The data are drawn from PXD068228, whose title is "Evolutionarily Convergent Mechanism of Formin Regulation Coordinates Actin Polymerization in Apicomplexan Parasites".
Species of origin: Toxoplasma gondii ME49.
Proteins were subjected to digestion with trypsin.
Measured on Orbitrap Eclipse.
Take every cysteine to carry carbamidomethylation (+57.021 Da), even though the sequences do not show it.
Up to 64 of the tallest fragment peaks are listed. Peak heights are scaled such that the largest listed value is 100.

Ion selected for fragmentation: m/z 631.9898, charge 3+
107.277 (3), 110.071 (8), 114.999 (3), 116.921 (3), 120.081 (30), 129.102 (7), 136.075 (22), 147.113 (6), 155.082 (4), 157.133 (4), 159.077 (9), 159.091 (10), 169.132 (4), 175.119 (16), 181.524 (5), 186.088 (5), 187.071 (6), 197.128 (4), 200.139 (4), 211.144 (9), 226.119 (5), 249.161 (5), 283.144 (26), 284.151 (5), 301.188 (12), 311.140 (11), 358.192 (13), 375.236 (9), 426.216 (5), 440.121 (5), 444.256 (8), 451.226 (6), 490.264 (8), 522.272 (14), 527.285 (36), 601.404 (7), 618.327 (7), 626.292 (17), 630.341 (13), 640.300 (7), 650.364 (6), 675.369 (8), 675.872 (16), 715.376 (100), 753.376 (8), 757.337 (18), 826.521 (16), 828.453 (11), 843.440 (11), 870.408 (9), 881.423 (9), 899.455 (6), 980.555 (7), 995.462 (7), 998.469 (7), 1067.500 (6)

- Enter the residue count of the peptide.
  Its length is 17 residues.

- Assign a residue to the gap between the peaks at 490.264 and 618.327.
  The difference is 128.063, which corresponds to glutamine (Q), residue mass 128.059.

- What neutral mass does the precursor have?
  1892.948 Da, which is the difference m/z − 1.00728 multiplied by 3.

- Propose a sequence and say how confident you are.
  FYFSPPAANALPQDSLR
Confidence: 0.99
Also possible: none found

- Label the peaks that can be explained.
  175.119 = y1+; 375.236 = y3+; 490.264 = y4+; 618.327 = y5+; 715.376 = y6+; 358.192 = y6++; 828.453 = y7+; 675.369 = y13++; 311.140 = b2+; 881.423 = b8+; 995.462 = b9+; 283.144 = a2+; 186.088 = int. AN; 211.144 = int. LP; 226.119 = int. PQ; 522.272 = int. PPAANA; 120.081 = Imm-F; 136.075 = Imm-Y

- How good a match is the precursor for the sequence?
  Compared with the calculated m/z (631.9880), the error amounts to +2.9 ppm.

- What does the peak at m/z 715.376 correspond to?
  The signal at m/z 715.376 is annotated y6+: the last 6 residues (PQDSLR), charge 1+.

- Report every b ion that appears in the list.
  b2, b8 and b9.

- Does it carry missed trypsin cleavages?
  It has none.